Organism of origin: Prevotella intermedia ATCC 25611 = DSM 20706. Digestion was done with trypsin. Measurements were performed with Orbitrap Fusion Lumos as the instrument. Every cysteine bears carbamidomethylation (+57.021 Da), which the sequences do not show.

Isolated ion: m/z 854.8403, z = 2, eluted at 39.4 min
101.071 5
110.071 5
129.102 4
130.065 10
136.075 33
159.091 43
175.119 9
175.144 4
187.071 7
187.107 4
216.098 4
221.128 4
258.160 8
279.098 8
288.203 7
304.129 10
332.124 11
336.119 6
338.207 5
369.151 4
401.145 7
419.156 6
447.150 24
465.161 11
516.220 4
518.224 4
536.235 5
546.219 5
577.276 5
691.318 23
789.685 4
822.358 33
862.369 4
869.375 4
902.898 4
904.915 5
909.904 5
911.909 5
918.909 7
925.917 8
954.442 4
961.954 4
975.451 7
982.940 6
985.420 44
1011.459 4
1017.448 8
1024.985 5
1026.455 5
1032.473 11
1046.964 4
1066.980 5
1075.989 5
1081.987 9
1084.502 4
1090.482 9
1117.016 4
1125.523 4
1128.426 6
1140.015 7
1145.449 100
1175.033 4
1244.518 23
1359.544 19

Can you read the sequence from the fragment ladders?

The 2+ precursor at m/z 854.8403 corresponds to a neutral mass of 1707.666 Da.

y ions: C-terminus first, starting mass water plus a proton (19.018):
y1 175.119: +156.101 = R
y2 288.203: +113.084 = L/I
y4 577.276: +289.073 = perhaps C(+57.02) + E (order unknown)
y5 691.318: +114.042 = N
y6 822.358: +131.040 = M
y7 985.420: +163.062 = Y
y8 1145.449: +160.029 = C(+57.02)
y9 1244.518: +99.069 = V
y10 1359.544: +115.026 = D
Spacing between the final y ion and MH+: 349.13 = perhaps W + Y (order unknown)

b ions in order from the N-terminus, measured from a proton (1.007):
b? 187.071: +186.064 = perhaps W, or A + D, or E + G (order unknown)
b? 465.161: +278.090 = perhaps D + Y, or F + M, or M + M(+15.99) (order unknown)

The complement of y 1359.544 lies 163.07 from b 187.071: Y

So far the sequence reads <gap 186.064>YDVCYMN<gap 289.073>LR, with masses in place of the unread parts. Each L may be isoleucine.

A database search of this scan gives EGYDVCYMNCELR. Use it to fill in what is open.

186.064: EG, 186.064 by calculation
289.073: C[Carbamidomethyl]E, 289.073 by calculation
Whole peptide: calculated 1707.669 Da, measured 1707.666.

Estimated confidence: 99%
Peak labels: 136.075 = Imm-Y | 175.119 = y1 | 187.071 = b2 | 279.098 = int. YD | 288.203 = y2 | 332.124 = b3-18 | 336.119 = int. GYD | 447.150 = b4-18 | 465.161 = b4 | 546.219 = b5-18 | 577.276 = y4 | 691.318 = y5 | 822.358 = y6 | 985.420 = y7 | 1128.426 = y8-17 | 1145.449 = y8 | 1244.518 = y9 | 1359.544 = y10